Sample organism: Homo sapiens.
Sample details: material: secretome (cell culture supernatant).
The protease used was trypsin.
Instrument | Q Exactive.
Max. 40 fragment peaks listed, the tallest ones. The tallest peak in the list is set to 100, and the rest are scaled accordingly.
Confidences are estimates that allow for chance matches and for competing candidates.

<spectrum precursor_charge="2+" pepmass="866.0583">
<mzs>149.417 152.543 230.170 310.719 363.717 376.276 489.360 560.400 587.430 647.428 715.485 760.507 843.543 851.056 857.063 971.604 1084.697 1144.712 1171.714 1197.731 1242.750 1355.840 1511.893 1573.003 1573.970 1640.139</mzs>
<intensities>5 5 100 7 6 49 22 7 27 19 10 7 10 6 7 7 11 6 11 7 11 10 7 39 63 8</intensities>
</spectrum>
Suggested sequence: [+229.1629]-K[+229.1629]QQQLSALK[+229.1629], probability 0.99
PTMs: a TMT 6/10/11-plex tag on the N-terminus, a TMT 6/10/11-plex tag on K1 and a TMT 6/10/11-plex tag on K9; Formula: C69[13C]12H142N17[15N]3O20; Precursor error: -0.1 ppm; Intensity explained: 66%; Protein match: Myosin-10 (MYH10, P35580); Position in protein: 809-817; Taxon: Homo sapiens; Stretches of unproven order: none
Peak labels:
376.276	y1
489.360	y2
560.400	y3
647.428	y4
760.507	y5
587.430	b1
715.485	b2
843.543	b3
971.604	b4
1084.697	b5
1171.714	b6
1242.750	b7
1355.840	b8
857.063	prec-H2O^2+
230.170	tag ion